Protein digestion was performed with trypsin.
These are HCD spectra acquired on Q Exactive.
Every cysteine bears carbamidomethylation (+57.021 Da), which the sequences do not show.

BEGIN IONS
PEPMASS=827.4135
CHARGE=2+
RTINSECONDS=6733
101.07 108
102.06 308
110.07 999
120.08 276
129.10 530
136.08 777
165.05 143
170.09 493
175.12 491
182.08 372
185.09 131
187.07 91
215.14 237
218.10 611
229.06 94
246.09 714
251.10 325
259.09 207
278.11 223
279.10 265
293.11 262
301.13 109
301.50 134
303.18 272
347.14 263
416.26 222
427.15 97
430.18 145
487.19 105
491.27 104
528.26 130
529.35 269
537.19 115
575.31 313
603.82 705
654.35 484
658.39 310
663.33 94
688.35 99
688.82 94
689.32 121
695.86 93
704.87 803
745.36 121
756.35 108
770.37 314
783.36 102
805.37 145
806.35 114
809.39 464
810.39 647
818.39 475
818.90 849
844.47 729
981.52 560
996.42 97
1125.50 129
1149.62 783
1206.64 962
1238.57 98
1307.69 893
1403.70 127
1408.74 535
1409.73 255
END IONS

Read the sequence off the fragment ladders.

Precursor record: m/z 827.4135 | charge 2+ | neutral mass 1652.812 Da.

y series from the C-terminal end, starting value H2O + H+ (19.018):
y1 175.12: +156.10 = R
y2 303.18: +128.06 = Q
y3 416.26: +113.08 = L/I
y4 529.35: +113.09 = L/I
y5 658.39: +129.04 = E
y6 844.47: +186.08 = W
y7 981.52: +137.05 = H
y9 1149.62: +168.10 = a gap that may be A + P (this step gives no order)
y10 1206.64: +57.02 = G
y11 1307.69: +101.05 = T
y12 1408.74: +101.05 = T
Mass difference, last y ion to MH+: 245.08 = a gap that may be M + N (this step gives no order)

With a proton (1.007) as the starting point, the b ladder from the N-terminus reads:
b2 246.09: +245.08 = a gap that may be M + N (this step gives no order)
b3 347.14: +101.05 = T
b? 996.42: +649.28 = a gap (residues unknown)

Putting the steps together: [245.08 Da]TTG[168.10 Da]HWELLQR. This is not a full sequence. Mass does not tell L from I, so L stands for either.

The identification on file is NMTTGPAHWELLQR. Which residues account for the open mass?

The gap of 245.08 is NM, calculated 245.083.
The gap of 168.10 is PA, calculated 168.090.
Calculated mass 1652.809 Da; observed 1652.812 Da.

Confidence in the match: 0.99
Peak assignments:
- y_1+, 175.12
- y_2+, 303.18
- y_3+, 416.26
- y_4+, 529.35
- y_5+, 658.39
- y_6+, 844.47
- y_7+, 981.52
- y_7++, 491.27
- y_9+, 1149.62
- y_9++, 575.31
- y_10+, 1206.64
- y_10++, 603.82
- y_11+, 1307.69
- y_11++, 654.35
- y_12+, 1408.74
- y_12++, 704.87
- b_2+, 246.09
- b_3+, 347.14
- b_9+, 996.42
- b_11+, 1238.57
- y_12-H2O++, 695.86
- b_2-NH3+, 229.06
- b_4-H2O+, 430.18
- b_5-H2O+, 487.19
- a_2+, 218.10
- precursor-NH3++, 818.90
- immonium Q, 101.07
- immonium E, 102.06
- immonium H, 110.07